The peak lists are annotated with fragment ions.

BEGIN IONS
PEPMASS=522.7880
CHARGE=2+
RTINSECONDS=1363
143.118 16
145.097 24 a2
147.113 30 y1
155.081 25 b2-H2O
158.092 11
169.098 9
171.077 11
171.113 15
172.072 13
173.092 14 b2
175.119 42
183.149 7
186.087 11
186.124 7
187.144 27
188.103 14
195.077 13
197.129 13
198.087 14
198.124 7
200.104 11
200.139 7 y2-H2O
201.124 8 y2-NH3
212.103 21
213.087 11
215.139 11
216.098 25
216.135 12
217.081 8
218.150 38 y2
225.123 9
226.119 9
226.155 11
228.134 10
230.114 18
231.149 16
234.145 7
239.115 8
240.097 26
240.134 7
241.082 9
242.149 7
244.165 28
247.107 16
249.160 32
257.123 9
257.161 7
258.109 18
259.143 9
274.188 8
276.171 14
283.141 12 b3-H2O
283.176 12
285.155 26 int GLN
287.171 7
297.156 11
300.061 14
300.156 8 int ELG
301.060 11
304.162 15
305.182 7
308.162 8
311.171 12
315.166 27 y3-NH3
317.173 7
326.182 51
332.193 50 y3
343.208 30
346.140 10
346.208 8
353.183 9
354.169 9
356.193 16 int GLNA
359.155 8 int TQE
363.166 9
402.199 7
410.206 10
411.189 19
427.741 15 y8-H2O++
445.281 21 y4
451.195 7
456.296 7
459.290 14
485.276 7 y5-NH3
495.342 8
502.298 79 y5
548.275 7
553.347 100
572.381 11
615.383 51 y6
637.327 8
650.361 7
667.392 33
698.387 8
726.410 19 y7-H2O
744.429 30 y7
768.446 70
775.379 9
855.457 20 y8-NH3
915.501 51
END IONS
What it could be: {"ATQELGLNAK": 0.99}
Elemental formula: C44H77N13O16
Calculated mass: 1043.5611 Da
Bond coverage: 8 of 9
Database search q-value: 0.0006
From protein: ATP citrate synthase (MMYC01_202378, A0A175W915)
Residues: 433-442
Species: Madurella mycetomatis
Measured neutral mass: 1043.561 Da
Cleavage: one end was not made by the enzyme
Stretches of unproven order: A1-T2

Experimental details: Organism of origin: Madurella mycetomatis. The digestion used trypsin. The mass spectrometer used was Q Exactive, with HCD as the fragmentation method.